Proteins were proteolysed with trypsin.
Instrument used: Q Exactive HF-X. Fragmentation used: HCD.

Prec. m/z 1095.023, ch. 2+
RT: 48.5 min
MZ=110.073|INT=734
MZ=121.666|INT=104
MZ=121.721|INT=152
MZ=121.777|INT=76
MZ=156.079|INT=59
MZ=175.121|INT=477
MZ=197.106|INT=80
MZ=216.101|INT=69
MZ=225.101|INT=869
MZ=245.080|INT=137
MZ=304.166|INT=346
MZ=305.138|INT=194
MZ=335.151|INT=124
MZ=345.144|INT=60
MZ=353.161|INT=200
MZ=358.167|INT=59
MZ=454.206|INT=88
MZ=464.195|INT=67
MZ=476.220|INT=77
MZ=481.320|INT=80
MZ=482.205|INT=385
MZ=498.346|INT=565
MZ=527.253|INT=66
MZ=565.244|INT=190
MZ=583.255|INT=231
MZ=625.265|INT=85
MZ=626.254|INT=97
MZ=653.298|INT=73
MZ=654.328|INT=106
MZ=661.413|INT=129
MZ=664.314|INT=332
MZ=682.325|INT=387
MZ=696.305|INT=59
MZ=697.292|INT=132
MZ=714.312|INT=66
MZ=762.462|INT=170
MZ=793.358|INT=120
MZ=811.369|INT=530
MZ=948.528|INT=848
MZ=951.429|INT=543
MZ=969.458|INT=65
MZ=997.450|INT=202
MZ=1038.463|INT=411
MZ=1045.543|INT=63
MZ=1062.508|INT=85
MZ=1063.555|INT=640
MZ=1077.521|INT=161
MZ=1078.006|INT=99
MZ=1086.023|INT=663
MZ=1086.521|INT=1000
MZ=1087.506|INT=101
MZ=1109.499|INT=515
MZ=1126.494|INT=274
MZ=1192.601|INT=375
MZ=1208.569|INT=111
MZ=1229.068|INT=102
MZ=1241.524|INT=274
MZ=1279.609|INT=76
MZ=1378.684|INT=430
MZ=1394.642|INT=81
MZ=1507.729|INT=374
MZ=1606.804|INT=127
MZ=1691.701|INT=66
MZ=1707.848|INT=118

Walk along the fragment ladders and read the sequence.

At charge 2+, a precursor m/z of 1095.023 gives a neutral mass of 2188.031 Da.

y ladder as read from the C-terminus, with water plus a proton (19.018) as the base:
y1 175.121: +156.103 = R
y? 498.346: +323.225 = a gap (residues unknown)
y? 661.413: +163.067 = Y
y? 762.462: +101.049 = T
y? 948.528: +186.066 = a gap that could be W, or A + D, or E + G
y? 1063.555: +115.027 = a gap consistent with D
y? 1192.601: +129.046 = E
y? 1378.684: +186.083 = W
y? 1507.729: +129.045 = E
y? 1606.804: +99.075 = V
y? 1707.848: +101.044 = T
Whole peptide (MH+) minus the last y ion: 481.19 = a gap (residues unknown)

Start at 1.007 (a proton) and follow the b series from the N-terminus:
b2 225.101: +224.094 = a gap that could be H + S
b3 353.161: +128.060 = Q
b4 482.205: +129.044 = E
b5 583.255: +101.050 = T
b6 682.325: +99.070 = V
b7 811.369: +129.044 = E
b8 997.450: +186.081 = W
b9 1126.494: +129.044 = E
b10 1241.524: +115.030 = a gap consistent with D
b? 1691.701: +450.177 = a gap (residues unknown)

That gives <gap 224.094>QETVEWE<gap 115.030><gap 186.066>TY<gap 323.225>R; these steps do not settle the rest.

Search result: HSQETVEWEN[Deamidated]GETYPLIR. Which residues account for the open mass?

- HS: calculated 224.091, observed 224.094
- N[Deamidated]: calculated 115.027, observed 115.030
- GE: calculated 186.064, observed 186.066
- PLI: calculated 323.221, observed 323.225
Total: 2188.007 Da calculated, 2188.031 Da from the precursor.

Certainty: 99%
Interpreted peaks: imm. H 110.073; y1 175.121; a2 197.106; int SQ 216.101; b2 225.101; int EN[Deamidated] 245.080; b3-H2O 335.151; int SQE 345.144; b3 353.161; b4-H2O 464.195; y4-NH3 481.320; b4 482.205; y4 498.346; b5-H2O 565.244; b5 583.255; a6 654.328; y5 661.413; b6-H2O 664.314; b6 682.325; y6 762.462; b7-H2O 793.358; b7 811.369; y8 948.528; b16^2+ 951.429; a8 969.458; b8 997.450; y9-H2O 1045.543; y9 1063.555; precursor-H2O^2+ 1086.023; precursor-NH3^2+ 1086.521; b9 1126.494; y10 1192.601; b10 1241.524; y11 1378.684; y12 1507.729; y13 1606.804; b14 1691.701; y14 1707.848